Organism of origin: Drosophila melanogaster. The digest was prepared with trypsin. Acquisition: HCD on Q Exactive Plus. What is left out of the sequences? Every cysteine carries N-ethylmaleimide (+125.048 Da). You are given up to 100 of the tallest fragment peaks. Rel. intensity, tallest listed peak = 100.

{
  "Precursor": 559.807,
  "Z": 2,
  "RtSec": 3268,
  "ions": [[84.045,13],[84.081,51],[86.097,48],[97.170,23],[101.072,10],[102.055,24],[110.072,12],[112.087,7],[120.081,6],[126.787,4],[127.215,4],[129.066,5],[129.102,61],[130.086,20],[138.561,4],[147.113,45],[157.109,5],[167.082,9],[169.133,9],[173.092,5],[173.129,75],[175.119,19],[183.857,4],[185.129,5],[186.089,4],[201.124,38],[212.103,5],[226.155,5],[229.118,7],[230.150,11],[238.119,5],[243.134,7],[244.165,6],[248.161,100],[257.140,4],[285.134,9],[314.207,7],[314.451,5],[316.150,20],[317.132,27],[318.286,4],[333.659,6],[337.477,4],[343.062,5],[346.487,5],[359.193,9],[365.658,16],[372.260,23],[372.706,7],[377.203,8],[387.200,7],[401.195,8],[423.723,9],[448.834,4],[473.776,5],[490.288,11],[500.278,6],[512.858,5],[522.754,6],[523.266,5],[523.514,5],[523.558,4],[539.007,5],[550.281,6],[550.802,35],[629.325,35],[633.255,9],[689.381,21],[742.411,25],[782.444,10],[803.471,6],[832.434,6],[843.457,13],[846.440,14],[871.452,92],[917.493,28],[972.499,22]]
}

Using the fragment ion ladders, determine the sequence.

The precursor at m/z 559.807, charge 2+, has a neutral mass of 1117.599 Da.

From the C-terminus, the y series, with water plus one proton (19.018) as its origin:
y1 147.113: +128.095 = K
y2 248.161: +101.048 = T
y3 377.203: +129.042 = E
y4 490.288: +113.085 = L/I
Subtracting the last y ion from MH+: 628.32 = an open gap

b ions, from the N-terminus, starting at a proton (1.007):
b 387.200: +386.193 = an open gap
b 500.278: +113.078 = L/I
b 629.325: +129.047 = E
b 742.411: +113.086 = L/I
b 871.452: +129.041 = E
b 972.499: +101.047 = T
Whole peptide (MH+, less water) minus the last b ion: 128.10 = K

These steps get as far as {386.193}LELETK, leaving the gaps open. L is written for L/I.

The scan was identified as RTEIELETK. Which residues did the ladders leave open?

The gap of 386.193 is RTE, calculated 386.191.
The peptide's calculated mass is 1117.598 Da.

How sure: 0.99
Ion assignments: imm E-18 = 84.045, imm K-17 = 84.081, imm L/I = 86.097, imm E = 102.055, imm R-17 = 112.087, y1-18 = 129.102, y1-17 = 130.086, y1 = 147.113, y2-18 = 230.150, int(EI) = 243.134, y2 = 248.161, y3-18 = 359.193, y3 = 377.203, b3 = 387.200, y4 = 490.288, b4 = 500.278, p-18^2 = 550.802, b5 = 629.325, b6 = 742.411, a7 = 843.457, b7 = 871.452, b8 = 972.499
Another precursor seems to contribute: SIDITTDPKK (2+), giving b2 = 201.124, b3 = 316.150, y3 = 372.260, y6 = 689.381, y8 = 917.493